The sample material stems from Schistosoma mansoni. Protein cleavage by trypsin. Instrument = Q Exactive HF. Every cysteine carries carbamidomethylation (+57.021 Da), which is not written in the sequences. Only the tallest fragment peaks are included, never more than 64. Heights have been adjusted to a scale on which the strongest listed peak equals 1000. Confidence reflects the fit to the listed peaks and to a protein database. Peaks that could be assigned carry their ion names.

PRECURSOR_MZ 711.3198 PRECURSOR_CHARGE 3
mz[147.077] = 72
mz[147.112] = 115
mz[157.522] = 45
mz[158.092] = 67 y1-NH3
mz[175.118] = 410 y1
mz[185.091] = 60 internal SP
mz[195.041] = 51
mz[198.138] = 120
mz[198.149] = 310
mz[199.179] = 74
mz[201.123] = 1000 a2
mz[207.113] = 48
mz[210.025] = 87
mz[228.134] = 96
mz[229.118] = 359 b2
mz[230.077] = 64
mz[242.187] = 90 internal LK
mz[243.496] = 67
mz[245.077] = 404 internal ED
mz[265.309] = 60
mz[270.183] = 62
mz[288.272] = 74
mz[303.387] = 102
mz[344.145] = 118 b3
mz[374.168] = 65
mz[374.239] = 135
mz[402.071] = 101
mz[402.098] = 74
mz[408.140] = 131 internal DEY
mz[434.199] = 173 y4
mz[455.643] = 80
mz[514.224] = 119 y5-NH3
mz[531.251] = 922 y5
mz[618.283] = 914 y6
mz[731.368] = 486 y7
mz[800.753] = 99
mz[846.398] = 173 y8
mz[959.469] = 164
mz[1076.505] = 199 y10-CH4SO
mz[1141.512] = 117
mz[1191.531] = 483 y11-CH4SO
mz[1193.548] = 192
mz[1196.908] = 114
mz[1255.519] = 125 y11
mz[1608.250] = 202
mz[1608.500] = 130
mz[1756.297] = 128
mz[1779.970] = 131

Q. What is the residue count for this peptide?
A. The peptide has 18 residues.

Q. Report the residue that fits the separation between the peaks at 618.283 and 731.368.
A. Delta = 113.085; match: leucine or isoleucine (L/I) (residue mass 113.084).

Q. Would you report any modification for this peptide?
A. Yes, the following: oxidation on M10.

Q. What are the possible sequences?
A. VEDEYLKDFM[+15.9949]DLSPSGDR
Confidence in the match: 99%

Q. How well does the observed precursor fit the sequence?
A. The theoretical value, m/z 711.3211, yields a relative error of -1.9 ppm.

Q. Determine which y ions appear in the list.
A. y1, y4, y5, y6, y7, y8 and y11.

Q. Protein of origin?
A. peptidylprolyl isomerase (G4VD59), residues 15 to 32 (other genes whose proteins hold it: 2).